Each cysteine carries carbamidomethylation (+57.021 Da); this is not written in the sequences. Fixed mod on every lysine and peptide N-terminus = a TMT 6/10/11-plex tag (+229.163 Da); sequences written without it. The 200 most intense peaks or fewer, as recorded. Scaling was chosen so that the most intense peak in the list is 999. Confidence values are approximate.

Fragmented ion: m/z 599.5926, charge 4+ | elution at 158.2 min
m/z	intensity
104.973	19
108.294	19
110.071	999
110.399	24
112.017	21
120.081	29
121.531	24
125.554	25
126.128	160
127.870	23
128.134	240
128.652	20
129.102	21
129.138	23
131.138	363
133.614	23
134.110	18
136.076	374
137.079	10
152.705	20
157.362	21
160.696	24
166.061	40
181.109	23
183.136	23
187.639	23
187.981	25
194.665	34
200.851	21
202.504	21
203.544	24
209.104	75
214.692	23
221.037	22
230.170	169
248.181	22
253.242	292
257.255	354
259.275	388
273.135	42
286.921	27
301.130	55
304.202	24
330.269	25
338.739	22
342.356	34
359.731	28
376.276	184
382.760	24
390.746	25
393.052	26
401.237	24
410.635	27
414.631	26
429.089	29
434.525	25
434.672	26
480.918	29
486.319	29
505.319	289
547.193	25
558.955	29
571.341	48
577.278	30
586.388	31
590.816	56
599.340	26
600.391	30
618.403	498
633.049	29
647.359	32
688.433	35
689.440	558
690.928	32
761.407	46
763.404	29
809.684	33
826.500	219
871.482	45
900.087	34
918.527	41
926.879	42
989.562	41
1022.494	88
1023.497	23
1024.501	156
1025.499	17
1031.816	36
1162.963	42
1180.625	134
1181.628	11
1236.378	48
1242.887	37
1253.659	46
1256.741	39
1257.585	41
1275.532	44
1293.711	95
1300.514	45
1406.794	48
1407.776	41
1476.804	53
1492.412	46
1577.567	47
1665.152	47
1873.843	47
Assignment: SKEDFDLLYHALEK, 0.99
Modifications: only the fixed ones
Theoretical neutral mass: 2394.3403 Da
Precursor error: +0.4 ppm
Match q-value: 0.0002
Observed mass: 2394.341 Da
Peak annotations: 376.276 y1 | 505.319 y2 | 618.403 y3 | 689.440 y4 | 826.500 y5 | 989.562 y6 | 918.527 b4 | 1180.625 b6 | 590.816 b6^2 | 1293.711 b7 | 647.359 b7^2 | 1406.794 b8 | 600.391 y3-18 | 181.109 HA-28 internal | 209.104 HA internal | 273.135 YH-28 internal | 301.130 YH internal | 110.071 Imm-H | 120.081 Imm-F | 136.076 Imm-Y | 230.170 whole tag | 126.128 tag reporter | 128.134 tag reporter | 129.138 tag reporter | 131.138 tag reporter | 137.079 Imm-Y 13C | 1181.628 b6 13C

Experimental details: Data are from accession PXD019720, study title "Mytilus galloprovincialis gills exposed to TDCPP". Biological source: Mytilus galloprovincialis. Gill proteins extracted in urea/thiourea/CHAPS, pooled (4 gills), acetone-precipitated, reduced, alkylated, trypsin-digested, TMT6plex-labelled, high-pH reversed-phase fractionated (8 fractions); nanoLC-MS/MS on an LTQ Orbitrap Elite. Experimental condition: run type: fraction series; material: gills; mixed conditions: control, solvent control (acetone) and TDCPP 10 µg/L at 7 and 28 days; extract: high pH reversed-phase peptide fraction; fraction: fraction 7. enzyme=trypsin. The instrument used was LTQ Orbitrap Elite.